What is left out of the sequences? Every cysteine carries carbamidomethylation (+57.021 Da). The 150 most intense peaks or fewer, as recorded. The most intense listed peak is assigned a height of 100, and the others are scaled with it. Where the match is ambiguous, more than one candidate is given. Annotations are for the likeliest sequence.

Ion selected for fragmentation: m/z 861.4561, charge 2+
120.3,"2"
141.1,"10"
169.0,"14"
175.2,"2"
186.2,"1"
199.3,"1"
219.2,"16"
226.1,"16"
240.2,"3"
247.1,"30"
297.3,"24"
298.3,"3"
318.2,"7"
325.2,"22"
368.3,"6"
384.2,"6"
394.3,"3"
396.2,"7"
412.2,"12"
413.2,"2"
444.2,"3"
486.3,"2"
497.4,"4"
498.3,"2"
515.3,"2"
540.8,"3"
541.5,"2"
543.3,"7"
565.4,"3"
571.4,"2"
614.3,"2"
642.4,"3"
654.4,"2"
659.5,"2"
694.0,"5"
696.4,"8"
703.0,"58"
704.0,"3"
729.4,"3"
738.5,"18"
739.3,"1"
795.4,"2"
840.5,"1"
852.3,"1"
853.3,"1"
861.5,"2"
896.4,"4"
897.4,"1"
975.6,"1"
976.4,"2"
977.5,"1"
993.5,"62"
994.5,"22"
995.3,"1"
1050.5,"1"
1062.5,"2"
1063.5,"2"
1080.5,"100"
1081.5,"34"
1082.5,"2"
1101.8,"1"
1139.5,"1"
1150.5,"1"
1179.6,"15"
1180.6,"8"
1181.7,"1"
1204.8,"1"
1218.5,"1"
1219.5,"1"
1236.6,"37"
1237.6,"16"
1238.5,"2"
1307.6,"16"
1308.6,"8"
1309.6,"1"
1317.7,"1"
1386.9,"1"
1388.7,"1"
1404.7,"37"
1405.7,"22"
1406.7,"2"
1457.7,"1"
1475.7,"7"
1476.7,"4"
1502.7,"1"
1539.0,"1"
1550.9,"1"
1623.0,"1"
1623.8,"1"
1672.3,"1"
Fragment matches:
* 175.2 = y1
* 219.2 = a2
* 247.1 = b2
* 318.2 = b3
* 486.3 = b5
* 497.4 = y8++
* 515.3 = a6
* 540.8 = y9++
* 543.3 = b6
* 565.4 = y4
* 614.3 = a7
* 642.4 = b7
* 694.0 = y13-H2O++
* 696.4 = y5
* 703.0 = y13++
* 729.4 = b8
* 738.5 = y14++
* 795.4 = y6
* 896.4 = y7
* 897.4 = y7 isotope
* 976.4 = y8-NH3
* 977.5 = y8-NH3 isotope
* 993.5 = y8
* 994.5 = y8 isotope
* 1080.5 = y9
* 1081.5 = y9 isotope
* 1179.6 = y10
* 1180.6 = y10 isotope
* 1236.6 = y11
* 1237.6 = y11 isotope
* 1307.6 = y12
* 1308.6 = y12 isotope
* 1404.7 = y13
* 1405.7 = y13 isotope
* 1475.7 = y14
* 1476.7 = y14 isotope
ID: VFAPAGVSPTVMNLYR - 0.99
Mods: none
Theoretical neutral mass: 1720.8971 Da
Precursor error: +0.3 ppm
Bonds covered: 12 of 15
Observed mass: 1720.898 Da
Stretches of unproven order: V1-F2, N13-Y15

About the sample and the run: Material from Danio rerio was analysed. Conditions of this sample: material: extracellular vesicles. Digestion protease: trypsin. The instrument in this experiment was LTQ Orbitrap; ions were fragmented by HCD. Fragment masses are of low resolution, good to about 0.5 m/z.